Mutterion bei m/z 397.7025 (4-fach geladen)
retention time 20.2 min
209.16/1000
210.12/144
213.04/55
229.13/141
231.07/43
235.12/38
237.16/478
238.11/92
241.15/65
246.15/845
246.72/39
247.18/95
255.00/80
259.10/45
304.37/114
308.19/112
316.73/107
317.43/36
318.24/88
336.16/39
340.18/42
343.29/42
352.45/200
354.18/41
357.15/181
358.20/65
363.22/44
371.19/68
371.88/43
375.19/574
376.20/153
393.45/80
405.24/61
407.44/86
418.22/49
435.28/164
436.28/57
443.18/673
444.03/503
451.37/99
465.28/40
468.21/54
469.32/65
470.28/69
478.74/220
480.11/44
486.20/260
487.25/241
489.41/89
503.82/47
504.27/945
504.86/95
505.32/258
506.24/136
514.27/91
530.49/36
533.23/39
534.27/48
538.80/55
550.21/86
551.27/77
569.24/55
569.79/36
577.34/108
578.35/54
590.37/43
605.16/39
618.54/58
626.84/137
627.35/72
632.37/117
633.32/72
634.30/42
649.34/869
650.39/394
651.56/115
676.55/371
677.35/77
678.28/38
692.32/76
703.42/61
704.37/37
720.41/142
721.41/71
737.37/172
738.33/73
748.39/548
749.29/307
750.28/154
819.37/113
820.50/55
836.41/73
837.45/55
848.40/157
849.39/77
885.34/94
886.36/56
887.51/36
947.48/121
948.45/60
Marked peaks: 246.15 is y2+ | 375.19 is y3+ | 504.27 is y4+ | 632.37 is y5+ | 316.73 is y5++ | 703.42 is y6+ | 352.45 is y6++ | 626.84 is y10++ | 676.55 is y11++ | 237.16 is b2+ | 336.16 is b3+ | 304.37 is b5++ | 885.34 is b7+ | 443.18 is b7++ | 478.74 is b8++ | 357.15 is y3-H2O+ | 486.20 is y4-H2O+ | 318.24 is b3-H2O+ | 209.16 is a2+ | 308.19 is a3+ | 451.37 is b4+ or y11+++ | 393.45 is parent-H2O++++ | 376.20 is y3+ 13C | 886.36 is b7+ 13C
Match: HVVDRYDAKEEAR
How sure: secure, 99%
Other candidates: none in contention
Modified residues: none; Matched intensity: 46%; Cleavages seen: 8 of 12; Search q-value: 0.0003; Neutral mass: 1586.781 Da

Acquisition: Organism(s): Arabidopsis thaliana. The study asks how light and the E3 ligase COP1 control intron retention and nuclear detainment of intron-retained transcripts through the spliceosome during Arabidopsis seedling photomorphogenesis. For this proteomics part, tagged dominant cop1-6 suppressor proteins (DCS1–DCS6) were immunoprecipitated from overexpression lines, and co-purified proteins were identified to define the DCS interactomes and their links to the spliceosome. Sample conditions: genotype: DCS5 overexpression (YFP tag); treatment: immunoprecipitation bait DCS5 (YFP tag). The sample was digested using trypsin. The mass spectrometer used was Orbitrap Fusion, with HCD as the fragmentation method. Fragments were measured at unit resolution, so match them within 0.5 m/z.